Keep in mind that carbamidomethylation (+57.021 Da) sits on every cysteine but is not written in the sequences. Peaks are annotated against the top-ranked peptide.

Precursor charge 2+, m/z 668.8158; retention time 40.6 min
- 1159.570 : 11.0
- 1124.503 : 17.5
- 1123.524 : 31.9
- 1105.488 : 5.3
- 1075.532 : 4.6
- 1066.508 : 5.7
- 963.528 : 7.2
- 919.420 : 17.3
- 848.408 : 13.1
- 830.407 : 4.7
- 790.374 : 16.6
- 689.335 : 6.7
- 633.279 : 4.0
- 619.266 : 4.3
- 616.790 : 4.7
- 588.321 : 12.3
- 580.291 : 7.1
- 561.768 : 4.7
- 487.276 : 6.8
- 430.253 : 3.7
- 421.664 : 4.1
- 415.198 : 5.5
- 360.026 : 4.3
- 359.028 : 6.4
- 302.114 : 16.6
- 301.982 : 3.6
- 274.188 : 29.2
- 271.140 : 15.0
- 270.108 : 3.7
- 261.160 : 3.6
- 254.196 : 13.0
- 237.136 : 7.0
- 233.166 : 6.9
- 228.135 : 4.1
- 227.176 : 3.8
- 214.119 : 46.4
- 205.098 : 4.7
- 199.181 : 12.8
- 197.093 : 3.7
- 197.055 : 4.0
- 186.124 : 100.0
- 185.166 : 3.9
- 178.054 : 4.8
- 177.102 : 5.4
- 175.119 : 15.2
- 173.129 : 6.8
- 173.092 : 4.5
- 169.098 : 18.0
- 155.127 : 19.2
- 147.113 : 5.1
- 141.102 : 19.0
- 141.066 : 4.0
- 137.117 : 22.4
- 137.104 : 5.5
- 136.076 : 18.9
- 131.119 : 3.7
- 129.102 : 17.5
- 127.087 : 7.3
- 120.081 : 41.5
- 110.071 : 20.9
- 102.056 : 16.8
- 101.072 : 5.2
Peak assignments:
ion	m/z
y1	155.127
y4	430.253
y5	487.276
y6	588.321
y8	790.374
y9	919.420
y10	1066.508
y11	1123.524
b2	214.119
b3	271.140
y1-H2O	137.117
y11-H2O	1105.488
b2-NH3	197.093
a2	186.124
int. GF-CO	177.102
int. GF	205.098
imm. E	102.056
imm. F	120.081
Call: NVGFESDTGGAFK[+8.0142]
Reliability: 99%
Modified residues: a heavy SILAC label on K13
Mass error: -1.2 ppm
Backbone bonds with an ion: 8 of 12
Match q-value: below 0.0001
Protein match: Nuclear pore complex protein Nup50 (NUP50, Q9UKX7)
Order not shown by the fragments: N1-V2, S6-D7, G10-F12

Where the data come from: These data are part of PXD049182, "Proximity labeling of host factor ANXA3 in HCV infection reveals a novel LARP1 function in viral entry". Experimental condition: organism: Homo sapiens; hepatitis C virus; strain: Huh7.5; material: cell lysate streptavidin pull-down; extract: biotinylated proteins, streptavidin enrichment, in-gel trypsin digest. Peptides were generated by digestion with trypsin. Data were collected with HCD fragmentation on Q Exactive.